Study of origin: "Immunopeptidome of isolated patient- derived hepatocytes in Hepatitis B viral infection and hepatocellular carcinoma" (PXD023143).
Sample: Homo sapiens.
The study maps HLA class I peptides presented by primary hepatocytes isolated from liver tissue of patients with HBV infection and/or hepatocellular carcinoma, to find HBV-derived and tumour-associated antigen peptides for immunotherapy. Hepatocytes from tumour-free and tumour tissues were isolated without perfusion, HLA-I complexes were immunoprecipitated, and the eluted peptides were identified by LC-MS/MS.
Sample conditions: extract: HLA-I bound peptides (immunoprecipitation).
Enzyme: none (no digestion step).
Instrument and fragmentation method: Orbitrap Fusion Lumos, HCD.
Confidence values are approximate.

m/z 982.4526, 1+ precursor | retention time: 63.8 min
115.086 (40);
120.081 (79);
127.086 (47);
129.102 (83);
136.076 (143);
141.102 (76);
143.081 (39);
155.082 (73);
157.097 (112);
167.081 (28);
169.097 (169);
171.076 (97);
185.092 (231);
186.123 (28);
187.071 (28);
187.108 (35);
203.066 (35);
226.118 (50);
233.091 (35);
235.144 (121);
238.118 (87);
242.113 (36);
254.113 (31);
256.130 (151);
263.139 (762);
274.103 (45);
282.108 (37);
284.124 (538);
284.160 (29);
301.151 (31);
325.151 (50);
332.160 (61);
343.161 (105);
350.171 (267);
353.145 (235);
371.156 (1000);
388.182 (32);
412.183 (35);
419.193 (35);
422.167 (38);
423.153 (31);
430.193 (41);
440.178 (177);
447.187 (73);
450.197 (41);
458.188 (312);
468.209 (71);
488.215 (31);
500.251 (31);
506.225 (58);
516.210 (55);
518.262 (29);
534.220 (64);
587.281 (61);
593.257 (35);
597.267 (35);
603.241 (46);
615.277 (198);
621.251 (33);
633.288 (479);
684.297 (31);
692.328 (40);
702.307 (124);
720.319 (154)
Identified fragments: 120.081 -> immonium F, 136.076 -> immonium Y, 235.144 -> a2, 238.118 -> internal SPA-18, 256.130 -> internal SPA, 263.139 -> b2, 274.103 -> internal ADS, 284.124 -> internal PAD, 284.160 -> internal VSP, 332.160 -> y3-18, 350.171 -> b3, 371.156 -> internal SPAD, 447.187 -> y4-18, 468.209 -> internal PADSP, 500.251 -> b5-18, 518.262 -> b5, 615.277 -> b6-18, 633.288 -> b6, 692.328 -> a7, 702.307 -> b7-18, 720.319 -> b7
Suggested sequence: YVSPADSPF - high
Modifications: none | Theoretical neutral mass: 981.4444 Da | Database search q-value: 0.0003 | From protein: Transferrin receptor protein 2 (TFR2, Q9UP52) | Organism: Homo sapiens | Precursor neutral mass: 981.445 Da | Order not fixed by the main ion series: Y1-V2, P4-A5, P8-F9